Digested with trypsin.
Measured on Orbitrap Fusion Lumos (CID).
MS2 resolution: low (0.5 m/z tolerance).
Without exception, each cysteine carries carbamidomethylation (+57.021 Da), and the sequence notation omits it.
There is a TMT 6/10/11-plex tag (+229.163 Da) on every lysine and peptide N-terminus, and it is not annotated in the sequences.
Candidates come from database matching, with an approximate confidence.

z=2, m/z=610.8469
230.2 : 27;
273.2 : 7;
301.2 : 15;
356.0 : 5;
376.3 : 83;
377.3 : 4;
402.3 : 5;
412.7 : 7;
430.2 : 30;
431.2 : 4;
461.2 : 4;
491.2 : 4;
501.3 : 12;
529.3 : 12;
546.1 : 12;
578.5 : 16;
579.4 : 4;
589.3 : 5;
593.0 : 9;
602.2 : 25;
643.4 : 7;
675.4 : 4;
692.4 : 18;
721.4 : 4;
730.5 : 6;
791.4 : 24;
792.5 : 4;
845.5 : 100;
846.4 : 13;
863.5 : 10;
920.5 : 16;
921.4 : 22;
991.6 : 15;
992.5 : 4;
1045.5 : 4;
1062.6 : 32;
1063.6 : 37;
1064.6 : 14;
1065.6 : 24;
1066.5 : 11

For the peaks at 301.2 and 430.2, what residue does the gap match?
The gap is 129.0, which matches glutamate (E), residue mass 129.0.

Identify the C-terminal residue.
Lysine, symbol K.

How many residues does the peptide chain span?
The peptide has 7 residues.

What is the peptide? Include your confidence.
AEVNSDK 99%

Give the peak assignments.
376.3 y1, 491.2 y2, 692.4 y4, 791.4 y5, 920.5 y6, 461.2 y6^2, 301.2 b1, 430.2 b2, 529.3 b3, 643.4 b4, 730.5 b5, 845.5 b6, 675.4 y4-NH3, 273.2 a1, 402.3 a2, 501.3 a3, 602.2 prec-H2O^2, 377.3 y1 isotope, 431.2 b2 isotope, 792.5 y5 isotope, 846.4 b6 isotope

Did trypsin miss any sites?
Zero missed sites.

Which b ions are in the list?
b1, b2, b3, b4, b5 and b6.